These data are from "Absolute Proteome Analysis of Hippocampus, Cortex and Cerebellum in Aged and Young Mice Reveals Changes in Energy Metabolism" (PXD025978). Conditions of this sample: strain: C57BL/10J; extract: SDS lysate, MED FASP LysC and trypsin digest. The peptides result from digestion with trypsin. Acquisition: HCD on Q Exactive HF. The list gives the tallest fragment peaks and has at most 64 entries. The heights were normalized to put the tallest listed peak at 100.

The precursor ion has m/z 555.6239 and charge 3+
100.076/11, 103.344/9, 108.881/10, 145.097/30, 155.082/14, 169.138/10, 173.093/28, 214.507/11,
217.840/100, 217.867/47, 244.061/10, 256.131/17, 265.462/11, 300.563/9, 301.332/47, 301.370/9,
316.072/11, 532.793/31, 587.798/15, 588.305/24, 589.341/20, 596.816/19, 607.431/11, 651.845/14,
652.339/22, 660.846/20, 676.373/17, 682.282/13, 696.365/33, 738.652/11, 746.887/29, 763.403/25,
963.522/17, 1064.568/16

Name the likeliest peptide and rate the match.
#1 ATTAQQTSLSSGTRQK	99%

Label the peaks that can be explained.
696.365	y(13)(2+)
532.793	y(10)(2+)
145.097	a(2)
746.887	y(14)(2+)
173.093	b(2)
763.403	y(7)
588.305	y(11)-NH3(2+)
652.339	y(12)-NH3(2+)
660.846	y(12)(2+)
589.341	y(5)
596.816	y(11)(2+)
676.373	y(6)
963.522	y(9)
256.131	b(3)-H2O
1064.568	y(10)
155.082	b(2)-H2O
651.845	y(12)-H2O(2+)